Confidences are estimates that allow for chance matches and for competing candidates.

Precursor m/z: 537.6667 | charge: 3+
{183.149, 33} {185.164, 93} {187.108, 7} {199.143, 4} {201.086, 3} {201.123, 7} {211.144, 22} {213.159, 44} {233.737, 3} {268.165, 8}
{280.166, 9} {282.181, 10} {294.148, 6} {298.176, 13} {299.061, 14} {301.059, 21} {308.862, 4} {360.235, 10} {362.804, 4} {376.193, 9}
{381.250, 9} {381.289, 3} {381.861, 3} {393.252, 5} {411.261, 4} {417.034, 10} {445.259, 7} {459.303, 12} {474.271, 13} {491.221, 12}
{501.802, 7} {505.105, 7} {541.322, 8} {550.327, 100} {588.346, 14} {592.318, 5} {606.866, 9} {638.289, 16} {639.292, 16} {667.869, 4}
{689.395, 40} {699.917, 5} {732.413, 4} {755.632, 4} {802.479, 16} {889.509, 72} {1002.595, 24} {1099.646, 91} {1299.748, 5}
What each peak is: 360.235 -> y3 +GKR | 459.303 -> y4 +V | 588.346 -> y5 +E | 689.395 -> y6 +T | 802.479 -> y7 +I | 889.509 -> y8 +S | 445.259 -> y8(2+) | 1002.595 -> y9 +L | 501.802 -> y9(2+) | 1099.646 -> y10 +P | 550.327 -> y10(2+) | 606.866 -> y11(2+) +I | 1299.748 -> y12 +S | 699.917 -> y13(2+) +V | 213.159 -> b2 +LV | 541.322 -> y10-H2O(2+) | 381.250 -> b4-H2O | 185.164 -> a2 | 183.149 -> int. IP-CO | 187.108 -> int. VS | 199.143 -> int. VV | 201.123 -> int. SI | 211.144 -> int. IP | 280.166 -> int. SIP-H2O | 298.176 -> int. SIP | 411.261 -> int. SIPL
Peptide: LVVSIPLSITEVGKR (confidence 99%)
Molecular formula: C73H131N19O21 | Theoretical neutral mass: 1609.9767 Da | Error: +1.0 ppm | From protein: Cell shape-determining protein MreB (mreB-2, Q8KCF2) | Measured neutral mass: 1609.978 Da | Residues the ladder does not order: L1-V2, G13-R15

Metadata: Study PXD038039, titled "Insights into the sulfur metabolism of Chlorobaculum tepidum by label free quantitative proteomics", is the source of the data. The biological material was derived from Chlorobaculum tepidum TLS. Recorded for this sample: material: whole cell lysate; time: 40 hours post incubation. The digestion used trypsin. Fragment ions were generated by HCD.